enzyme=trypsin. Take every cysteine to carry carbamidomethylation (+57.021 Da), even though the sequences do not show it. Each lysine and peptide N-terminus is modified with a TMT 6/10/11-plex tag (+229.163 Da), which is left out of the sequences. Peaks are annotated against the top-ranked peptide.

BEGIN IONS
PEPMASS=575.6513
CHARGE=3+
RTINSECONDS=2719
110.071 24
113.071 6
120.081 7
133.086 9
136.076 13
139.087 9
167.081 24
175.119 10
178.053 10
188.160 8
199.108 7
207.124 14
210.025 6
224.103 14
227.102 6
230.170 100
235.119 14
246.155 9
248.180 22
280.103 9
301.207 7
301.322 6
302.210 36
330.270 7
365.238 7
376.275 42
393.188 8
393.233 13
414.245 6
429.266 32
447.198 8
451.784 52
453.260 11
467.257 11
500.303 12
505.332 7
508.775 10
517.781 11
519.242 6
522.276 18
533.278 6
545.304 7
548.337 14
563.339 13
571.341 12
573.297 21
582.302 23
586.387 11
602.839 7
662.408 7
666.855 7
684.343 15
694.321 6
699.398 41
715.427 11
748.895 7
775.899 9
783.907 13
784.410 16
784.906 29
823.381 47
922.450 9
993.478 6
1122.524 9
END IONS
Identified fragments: y1 +K = 376.275 | y3++ +AR = 302.210 | y6++ +VAE = 451.784 | y9++ +EWD = 666.855 | b1 +Y = 393.233 | b2 +E = 522.276 | b4 +WD = 823.381 | b5 +V = 922.450 | b6 +A = 993.478 | b7 +E = 1122.524 | y3-NH3 = 586.387 | y4-NH3 = 715.427 | a1 = 365.238 | imm. Y = 136.076 | whole tag = 230.170
Top candidate: YEWDVAEARK - 0.99
Modifications: only the fixed ones | Formula: C73[13C]8H123N17[15N]2O22 | Share of listed intensity explained: 39% | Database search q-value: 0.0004 | Organism: Homo sapiens | Neutral mass: 1723.932 Da | Order not fixed by the main ion series: W3-D4, A8-R9